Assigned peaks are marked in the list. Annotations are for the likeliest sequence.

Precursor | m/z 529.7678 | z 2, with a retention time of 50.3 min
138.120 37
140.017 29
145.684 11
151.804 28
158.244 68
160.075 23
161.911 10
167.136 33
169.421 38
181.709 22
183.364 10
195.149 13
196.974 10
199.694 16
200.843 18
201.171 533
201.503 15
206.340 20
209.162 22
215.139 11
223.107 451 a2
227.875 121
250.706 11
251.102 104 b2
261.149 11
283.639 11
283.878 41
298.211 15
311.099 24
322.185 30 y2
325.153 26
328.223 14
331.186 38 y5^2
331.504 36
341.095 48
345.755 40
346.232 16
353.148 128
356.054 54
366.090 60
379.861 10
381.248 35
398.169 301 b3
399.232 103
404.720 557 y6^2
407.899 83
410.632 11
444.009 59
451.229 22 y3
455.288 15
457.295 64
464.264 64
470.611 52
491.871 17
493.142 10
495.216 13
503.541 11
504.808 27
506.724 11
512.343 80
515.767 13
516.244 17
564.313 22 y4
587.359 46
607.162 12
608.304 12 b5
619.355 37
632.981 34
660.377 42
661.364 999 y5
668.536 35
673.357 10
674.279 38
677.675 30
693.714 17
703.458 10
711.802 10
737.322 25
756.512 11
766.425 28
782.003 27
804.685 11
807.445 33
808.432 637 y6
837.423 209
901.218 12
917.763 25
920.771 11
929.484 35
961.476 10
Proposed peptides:
  SYFPIQ(deam)FR 95%
Modified residues: deamidation on Q6
Elemental formula: C52H71N11O13
Theoretical neutral mass: 1057.5233 Da
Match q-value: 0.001
Neutral mass: 1057.521 Da
Order taken from the database: S1-Y2, F7-R8

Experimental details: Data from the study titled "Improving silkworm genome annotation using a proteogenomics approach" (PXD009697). The material is from Bombyx mori. Proteins were digested with trypsin. Instrument | LTQ Orbitrap.